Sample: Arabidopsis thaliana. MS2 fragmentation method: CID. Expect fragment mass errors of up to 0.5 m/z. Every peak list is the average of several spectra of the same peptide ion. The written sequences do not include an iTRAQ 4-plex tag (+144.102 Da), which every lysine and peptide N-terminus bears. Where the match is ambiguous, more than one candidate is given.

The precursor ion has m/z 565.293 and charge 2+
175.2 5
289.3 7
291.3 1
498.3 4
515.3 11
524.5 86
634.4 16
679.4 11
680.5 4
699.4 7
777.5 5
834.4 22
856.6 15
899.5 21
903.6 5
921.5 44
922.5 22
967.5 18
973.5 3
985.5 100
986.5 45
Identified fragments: 175.2 = y(1) +R; 289.3 = y(2) +N
ID: SLSM[Oxidation]VYNR
Confidence: 90%
Next best: nothing close
Modified residues: oxidation on M4 | Explained intensity: 3% | Backbone bonds with an ion: 2 of 7 | Order taken from the database: S1-Y6